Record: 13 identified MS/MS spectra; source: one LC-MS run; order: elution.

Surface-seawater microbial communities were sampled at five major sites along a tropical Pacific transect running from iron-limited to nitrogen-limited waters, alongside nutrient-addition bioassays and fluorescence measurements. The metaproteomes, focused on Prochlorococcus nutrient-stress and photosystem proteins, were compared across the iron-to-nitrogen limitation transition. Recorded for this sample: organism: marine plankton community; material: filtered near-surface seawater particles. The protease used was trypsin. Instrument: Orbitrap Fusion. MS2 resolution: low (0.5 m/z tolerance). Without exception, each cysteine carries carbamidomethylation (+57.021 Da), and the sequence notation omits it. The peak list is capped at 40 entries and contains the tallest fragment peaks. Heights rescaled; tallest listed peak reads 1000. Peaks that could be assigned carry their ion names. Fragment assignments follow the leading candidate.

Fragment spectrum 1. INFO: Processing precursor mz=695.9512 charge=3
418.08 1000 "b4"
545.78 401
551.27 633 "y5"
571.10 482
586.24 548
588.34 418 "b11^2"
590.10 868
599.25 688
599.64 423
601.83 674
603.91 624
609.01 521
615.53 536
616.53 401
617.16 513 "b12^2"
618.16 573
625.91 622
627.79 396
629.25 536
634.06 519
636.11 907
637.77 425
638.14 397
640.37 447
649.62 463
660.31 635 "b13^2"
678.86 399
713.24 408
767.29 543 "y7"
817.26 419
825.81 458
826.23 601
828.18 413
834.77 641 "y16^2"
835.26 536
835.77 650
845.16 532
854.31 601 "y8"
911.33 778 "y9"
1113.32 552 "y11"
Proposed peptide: SDNTPESNQDSGSDTSSETK
Chance of being right: 90%

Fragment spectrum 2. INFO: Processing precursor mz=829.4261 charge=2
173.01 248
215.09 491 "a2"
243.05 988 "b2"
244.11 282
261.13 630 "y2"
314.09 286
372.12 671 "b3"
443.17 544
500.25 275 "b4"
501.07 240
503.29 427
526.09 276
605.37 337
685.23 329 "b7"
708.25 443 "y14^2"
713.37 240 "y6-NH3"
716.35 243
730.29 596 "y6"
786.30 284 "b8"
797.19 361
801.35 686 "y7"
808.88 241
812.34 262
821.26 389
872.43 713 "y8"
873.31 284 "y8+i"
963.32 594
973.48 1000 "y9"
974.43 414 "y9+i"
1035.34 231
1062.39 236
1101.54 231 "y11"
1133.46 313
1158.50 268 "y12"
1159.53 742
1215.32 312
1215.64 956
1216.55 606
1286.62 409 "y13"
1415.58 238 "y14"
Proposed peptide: LEEQGGATAAQIEVNK
Chance of being right: 99%

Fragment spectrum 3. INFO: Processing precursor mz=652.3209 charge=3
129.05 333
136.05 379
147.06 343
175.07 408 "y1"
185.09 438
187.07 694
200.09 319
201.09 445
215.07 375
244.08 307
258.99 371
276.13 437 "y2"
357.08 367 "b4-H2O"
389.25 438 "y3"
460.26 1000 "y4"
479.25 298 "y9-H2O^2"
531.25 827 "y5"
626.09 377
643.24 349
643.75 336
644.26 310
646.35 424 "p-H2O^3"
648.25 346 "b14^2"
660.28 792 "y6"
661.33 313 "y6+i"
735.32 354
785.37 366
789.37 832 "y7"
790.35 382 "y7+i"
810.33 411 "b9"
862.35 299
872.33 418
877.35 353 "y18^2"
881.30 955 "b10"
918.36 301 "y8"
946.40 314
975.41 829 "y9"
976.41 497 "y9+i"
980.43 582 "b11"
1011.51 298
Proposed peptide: SDTAGIHGAAVGEEEAALTR
Chance of being right: 99%

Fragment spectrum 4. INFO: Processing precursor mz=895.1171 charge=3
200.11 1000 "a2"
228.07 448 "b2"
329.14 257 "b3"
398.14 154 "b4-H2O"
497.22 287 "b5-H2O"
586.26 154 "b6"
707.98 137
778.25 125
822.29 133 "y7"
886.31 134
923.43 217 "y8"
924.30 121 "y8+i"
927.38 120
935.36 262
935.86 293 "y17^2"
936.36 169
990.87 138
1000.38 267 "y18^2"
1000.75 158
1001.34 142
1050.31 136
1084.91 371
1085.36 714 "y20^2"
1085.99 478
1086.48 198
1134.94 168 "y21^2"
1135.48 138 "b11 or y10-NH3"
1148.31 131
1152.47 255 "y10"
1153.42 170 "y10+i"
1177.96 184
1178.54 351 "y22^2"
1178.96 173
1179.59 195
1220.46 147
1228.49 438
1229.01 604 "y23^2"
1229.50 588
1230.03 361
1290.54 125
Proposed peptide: NITSVAVEPSHSPVITQTM[Oxidation]NGEEVK
Chance of being right: 90%

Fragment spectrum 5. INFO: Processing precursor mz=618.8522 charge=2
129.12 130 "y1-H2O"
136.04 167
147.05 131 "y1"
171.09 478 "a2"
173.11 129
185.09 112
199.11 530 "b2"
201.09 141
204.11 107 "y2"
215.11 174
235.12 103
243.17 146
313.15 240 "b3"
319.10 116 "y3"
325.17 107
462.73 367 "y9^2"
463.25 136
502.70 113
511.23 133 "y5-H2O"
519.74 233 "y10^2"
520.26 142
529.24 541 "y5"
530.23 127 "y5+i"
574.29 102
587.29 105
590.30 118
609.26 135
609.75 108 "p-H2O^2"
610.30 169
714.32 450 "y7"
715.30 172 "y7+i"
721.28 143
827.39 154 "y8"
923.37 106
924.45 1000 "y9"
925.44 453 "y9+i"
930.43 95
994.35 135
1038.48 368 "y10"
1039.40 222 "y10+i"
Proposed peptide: VVNPLGQPIDGK
Chance of being right: 99%

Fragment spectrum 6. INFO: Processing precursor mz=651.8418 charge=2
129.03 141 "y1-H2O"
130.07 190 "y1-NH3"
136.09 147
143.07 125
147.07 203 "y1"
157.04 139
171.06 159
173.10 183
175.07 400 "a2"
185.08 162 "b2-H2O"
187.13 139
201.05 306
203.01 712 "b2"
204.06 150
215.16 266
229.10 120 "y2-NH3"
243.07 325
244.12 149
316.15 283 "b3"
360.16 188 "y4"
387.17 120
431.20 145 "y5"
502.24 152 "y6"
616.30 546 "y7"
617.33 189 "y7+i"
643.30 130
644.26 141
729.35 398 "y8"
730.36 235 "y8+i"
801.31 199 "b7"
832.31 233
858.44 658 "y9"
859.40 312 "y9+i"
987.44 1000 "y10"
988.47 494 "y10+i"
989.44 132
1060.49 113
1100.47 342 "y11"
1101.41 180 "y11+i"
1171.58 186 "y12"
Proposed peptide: MAIEEINAAGGVK
Chance of being right: 99%

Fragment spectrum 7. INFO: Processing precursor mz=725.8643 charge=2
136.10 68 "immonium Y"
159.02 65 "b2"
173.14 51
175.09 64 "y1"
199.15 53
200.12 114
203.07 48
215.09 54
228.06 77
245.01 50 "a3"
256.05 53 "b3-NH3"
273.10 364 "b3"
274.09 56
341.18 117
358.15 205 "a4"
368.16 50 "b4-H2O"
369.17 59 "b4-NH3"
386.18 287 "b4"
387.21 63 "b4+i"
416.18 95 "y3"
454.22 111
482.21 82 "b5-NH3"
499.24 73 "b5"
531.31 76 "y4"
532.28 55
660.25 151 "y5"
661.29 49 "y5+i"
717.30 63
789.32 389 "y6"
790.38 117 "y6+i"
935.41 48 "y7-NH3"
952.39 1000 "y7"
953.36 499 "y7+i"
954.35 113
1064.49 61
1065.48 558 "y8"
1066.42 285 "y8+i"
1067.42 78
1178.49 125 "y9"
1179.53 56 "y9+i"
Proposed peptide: SANLLYEEDLQR
Chance of being right: 99%

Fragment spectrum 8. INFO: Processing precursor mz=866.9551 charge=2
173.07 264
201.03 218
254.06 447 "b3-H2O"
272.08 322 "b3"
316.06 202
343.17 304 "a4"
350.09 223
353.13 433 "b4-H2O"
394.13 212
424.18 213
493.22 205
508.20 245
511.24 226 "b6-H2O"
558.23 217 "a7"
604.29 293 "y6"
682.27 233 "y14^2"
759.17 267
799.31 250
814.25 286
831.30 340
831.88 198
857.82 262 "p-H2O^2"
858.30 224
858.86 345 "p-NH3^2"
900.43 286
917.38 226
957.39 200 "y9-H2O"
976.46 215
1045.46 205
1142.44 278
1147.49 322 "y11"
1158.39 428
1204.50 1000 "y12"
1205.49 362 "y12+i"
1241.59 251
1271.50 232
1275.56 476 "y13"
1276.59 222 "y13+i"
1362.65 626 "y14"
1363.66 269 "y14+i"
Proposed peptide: VATVSAGGDEEIGSIISK
Chance of being right: 90%

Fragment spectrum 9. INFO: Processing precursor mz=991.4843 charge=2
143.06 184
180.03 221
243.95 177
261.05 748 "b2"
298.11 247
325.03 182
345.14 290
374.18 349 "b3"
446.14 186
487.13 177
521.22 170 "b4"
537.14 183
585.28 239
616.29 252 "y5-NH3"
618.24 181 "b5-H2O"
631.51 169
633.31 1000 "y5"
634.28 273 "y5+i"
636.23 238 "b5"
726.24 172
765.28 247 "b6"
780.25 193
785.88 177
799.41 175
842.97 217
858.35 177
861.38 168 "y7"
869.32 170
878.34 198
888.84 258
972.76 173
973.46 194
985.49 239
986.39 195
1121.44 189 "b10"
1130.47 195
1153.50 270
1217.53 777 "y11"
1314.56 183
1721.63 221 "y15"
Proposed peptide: IM[Oxidation]LFDEPTSALDPEM[Oxidation]IK
Chance of being right: 90%

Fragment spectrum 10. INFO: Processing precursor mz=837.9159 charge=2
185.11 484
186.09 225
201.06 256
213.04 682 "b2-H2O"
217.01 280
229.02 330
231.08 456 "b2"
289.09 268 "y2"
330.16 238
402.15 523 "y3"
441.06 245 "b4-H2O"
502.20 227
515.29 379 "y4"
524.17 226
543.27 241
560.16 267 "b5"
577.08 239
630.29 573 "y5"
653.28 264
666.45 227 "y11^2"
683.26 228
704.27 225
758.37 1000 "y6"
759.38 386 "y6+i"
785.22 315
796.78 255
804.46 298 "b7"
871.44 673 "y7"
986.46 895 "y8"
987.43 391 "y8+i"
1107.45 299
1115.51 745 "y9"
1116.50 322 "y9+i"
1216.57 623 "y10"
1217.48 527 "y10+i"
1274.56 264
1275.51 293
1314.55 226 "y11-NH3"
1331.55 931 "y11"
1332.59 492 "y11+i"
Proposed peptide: ETIDTEDIQDLLNR
Chance of being right: 99%

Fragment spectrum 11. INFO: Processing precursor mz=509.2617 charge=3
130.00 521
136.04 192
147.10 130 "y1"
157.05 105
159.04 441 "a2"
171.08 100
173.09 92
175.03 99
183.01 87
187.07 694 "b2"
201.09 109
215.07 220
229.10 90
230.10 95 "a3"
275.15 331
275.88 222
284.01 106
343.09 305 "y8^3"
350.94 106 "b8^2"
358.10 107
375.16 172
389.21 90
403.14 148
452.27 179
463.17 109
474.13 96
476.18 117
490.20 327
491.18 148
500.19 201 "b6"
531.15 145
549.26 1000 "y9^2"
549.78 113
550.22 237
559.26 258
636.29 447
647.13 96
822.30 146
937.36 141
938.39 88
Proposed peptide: EGANGASLQFFKEK
Chance of being right: 90%

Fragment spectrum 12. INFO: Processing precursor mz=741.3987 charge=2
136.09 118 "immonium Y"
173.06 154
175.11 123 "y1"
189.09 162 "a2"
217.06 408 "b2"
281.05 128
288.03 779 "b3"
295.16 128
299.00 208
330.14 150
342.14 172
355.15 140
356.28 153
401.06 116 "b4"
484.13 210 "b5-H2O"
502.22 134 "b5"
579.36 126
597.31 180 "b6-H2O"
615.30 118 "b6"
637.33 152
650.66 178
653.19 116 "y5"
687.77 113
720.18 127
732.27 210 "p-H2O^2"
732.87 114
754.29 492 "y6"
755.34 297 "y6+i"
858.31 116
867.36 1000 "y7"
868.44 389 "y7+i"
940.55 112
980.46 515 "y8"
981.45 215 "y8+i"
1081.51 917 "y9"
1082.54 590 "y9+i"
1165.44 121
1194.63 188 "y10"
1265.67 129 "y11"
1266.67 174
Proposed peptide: SEALTLITDYISR
Chance of being right: 99%

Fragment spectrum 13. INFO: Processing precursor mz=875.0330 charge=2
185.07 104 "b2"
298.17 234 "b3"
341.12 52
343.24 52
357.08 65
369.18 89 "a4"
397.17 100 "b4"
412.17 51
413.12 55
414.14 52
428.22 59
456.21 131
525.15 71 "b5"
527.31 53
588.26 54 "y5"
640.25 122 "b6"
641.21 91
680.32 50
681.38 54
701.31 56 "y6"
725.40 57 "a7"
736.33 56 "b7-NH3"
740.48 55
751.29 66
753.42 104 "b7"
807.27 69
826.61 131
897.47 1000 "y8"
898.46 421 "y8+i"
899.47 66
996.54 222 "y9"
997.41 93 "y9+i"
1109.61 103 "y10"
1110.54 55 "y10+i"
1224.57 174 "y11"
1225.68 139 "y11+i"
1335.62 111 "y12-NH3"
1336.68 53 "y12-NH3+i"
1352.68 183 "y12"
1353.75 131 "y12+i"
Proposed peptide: IALVQDLVPVLEQIAK
Chance of being right: 99%